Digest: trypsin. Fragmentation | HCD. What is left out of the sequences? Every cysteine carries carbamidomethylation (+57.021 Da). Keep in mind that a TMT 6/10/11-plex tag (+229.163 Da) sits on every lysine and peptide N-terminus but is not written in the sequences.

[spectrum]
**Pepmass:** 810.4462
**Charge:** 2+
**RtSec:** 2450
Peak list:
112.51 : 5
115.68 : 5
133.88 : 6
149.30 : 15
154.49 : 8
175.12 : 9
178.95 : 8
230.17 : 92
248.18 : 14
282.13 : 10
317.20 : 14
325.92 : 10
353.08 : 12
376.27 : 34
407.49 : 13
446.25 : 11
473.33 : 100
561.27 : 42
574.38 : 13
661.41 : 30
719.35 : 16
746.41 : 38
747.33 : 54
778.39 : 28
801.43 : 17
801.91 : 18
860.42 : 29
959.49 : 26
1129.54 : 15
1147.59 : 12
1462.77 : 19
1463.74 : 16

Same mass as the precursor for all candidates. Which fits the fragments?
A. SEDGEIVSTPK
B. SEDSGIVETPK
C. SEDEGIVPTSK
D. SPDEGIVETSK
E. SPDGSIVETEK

Answer: A (SEDGEIVSTPK).

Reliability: 99%
Fragment annotation:
y1 376.27
y2 473.33
y3 574.38
y4 661.41
b1 317.20
b2 446.25
b3 561.27
b5 747.33
b6 860.42
b7 959.49
b9-H2O 1129.54
intact tag 230.17